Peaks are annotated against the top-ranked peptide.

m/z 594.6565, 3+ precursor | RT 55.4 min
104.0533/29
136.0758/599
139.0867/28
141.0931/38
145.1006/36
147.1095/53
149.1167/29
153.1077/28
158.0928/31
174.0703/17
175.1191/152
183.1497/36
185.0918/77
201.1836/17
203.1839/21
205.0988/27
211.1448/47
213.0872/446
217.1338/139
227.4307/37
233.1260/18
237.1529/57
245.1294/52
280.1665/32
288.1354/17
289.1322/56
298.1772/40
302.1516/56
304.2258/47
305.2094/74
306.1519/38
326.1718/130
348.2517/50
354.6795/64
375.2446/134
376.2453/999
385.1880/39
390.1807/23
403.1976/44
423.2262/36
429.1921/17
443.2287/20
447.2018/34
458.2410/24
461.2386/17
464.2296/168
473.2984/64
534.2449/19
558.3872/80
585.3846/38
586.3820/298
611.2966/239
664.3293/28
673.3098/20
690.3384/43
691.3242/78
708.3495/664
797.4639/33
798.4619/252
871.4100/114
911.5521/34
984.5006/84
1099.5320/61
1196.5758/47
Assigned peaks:
175.1191	y1
464.2296	y4
611.2966	y5
306.1519	y5++
708.3495	y6
354.6795	y6++
871.4100	y7
984.5006	y8
1099.5320	y9
1196.5758	y10
376.2453	b1
473.2984	b2
586.3820	b3
798.4619	b5
911.5521	b6
158.0928	y1-NH3
289.1322	y2-NH3
390.1807	y3-NH3
447.2018	y4-NH3
690.3384	y6-H2O
691.3242	y6-NH3
348.2517	a1
558.3872	a3
183.1497	PL-CO internal
185.0918	PD-CO internal
205.0988	FG internal
211.1448	PL internal
213.0872	PD internal
217.1338	PF-CO internal
245.1294	PF internal
302.1516	PFG internal
326.1718	LPD internal
403.1976	PFGT internal
423.2262	PLPD internal
104.0533	immonium M
136.0758	immonium Y
Assignment: [+304.2054]-APLPDLYPFGTMR - secure
Modifications: an iTRAQ 8-plex tag on the N-terminus
Molecular formula: C76[13C]7H128N19[15N]O21S
Theoretical neutral mass: 1780.9489 Da
Mass error: -0.7 ppm
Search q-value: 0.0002
Organism: Capra hircus
Observed mass: 1780.948 Da
Residues whose order the peaks leave open: G10-M12

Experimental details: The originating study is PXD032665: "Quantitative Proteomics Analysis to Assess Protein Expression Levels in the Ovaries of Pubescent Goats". The analysed material came from Capra hircus. Experimental condition: strain: Anhui white goat; material: ovary; itraq mix: prepubertal and pubertal ovaries. Proteins were cut into peptides with trypsin. The instrument was Q Exactive HF.